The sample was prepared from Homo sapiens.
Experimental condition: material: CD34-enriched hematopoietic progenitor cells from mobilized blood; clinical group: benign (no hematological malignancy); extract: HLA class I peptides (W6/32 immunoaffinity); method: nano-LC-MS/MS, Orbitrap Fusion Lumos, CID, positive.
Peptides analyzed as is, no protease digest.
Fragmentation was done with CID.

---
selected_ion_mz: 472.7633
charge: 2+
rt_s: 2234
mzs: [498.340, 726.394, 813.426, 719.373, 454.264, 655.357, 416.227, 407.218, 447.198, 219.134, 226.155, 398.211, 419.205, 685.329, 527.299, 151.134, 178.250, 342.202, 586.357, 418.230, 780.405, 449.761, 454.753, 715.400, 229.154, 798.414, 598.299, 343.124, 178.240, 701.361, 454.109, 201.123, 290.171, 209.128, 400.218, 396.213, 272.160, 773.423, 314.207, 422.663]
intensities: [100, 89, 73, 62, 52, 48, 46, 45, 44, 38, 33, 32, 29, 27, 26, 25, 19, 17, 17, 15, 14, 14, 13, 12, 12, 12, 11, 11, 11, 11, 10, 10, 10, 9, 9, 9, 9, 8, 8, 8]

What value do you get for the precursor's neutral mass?
Neutral mass: 943.512 Da; formula: (m/z − 1.00728) × 2.

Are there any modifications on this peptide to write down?
Negative.

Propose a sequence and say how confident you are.
KPPGFQASL
Conf.: near certain

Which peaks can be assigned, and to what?
726.39 is b7+ | 813.43 is b8+ | 719.37 is y7+ | 655.36 is b6+ | 407.22 is b8++ | 219.13 is y2+ | 226.16 is b2+ | 398.21 is b8-H2O++ | 527.30 is b5+ | 418.23 is y4+ | 798.41 is y8-H2O+ | 598.30 is internal PPGFQA | 701.36 is y7-H2O+ | 201.12 is y2-H2O+ | 290.17 is y3+ | 209.13 is b2-NH3+ | 400.22 is y4-H2O+ | 272.16 is y3-H2O+

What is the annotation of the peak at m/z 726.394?
The peak at m/z 726.394 is assigned to b7+, which represents the first 7 residues (KPPGFQA), charge 1+.

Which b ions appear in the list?
b2, b5, b6, b7 and b8.

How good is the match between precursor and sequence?
The mass error is -0.7 ppm, as the calculated m/z is 472.7636.